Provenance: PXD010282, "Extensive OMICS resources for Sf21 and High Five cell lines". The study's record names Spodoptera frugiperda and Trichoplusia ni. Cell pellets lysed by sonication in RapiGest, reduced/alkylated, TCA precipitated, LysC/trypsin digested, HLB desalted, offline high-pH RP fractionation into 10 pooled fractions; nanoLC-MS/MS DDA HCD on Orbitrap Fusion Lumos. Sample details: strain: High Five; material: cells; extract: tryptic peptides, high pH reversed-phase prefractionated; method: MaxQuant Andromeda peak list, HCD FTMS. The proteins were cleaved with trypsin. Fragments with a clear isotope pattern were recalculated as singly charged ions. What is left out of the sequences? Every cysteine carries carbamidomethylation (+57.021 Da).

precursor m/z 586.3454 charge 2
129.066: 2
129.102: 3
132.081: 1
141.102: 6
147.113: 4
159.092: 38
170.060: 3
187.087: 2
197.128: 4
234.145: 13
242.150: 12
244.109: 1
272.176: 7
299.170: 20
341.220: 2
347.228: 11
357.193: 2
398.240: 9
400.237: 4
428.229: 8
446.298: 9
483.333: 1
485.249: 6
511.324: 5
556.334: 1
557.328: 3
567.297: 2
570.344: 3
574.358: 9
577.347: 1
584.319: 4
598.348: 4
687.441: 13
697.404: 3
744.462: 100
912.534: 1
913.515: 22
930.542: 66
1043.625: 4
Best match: GALWGLQVLSK
Match confidence: 0.99
PTMs: none
Share of listed intensity explained: 88%
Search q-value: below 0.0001
Residues whose order the peaks leave open: G1-A2
Assignments:
* 129.066 = b2
* 129.102 = y1-H2O
* 147.113 = y1
* 159.092 = imm(W)
* 234.145 = y2
* 242.150 = b3
* 244.109 = int(WG)
* 299.170 = int(GLQ)
* 341.220 = int(LQV)
* 347.228 = y3
* 357.193 = int(LWG)
* 398.240 = int(GLQV)
* 400.237 = a4
* 428.229 = b4
* 446.298 = y4
* 485.249 = b5
* 557.328 = y5-NH3
* 574.358 = y5
* 687.441 = y6
* 744.462 = y7
* 912.534 = y8-H2O
* 913.515 = y8-NH3
* 930.542 = y8
* 1043.625 = y9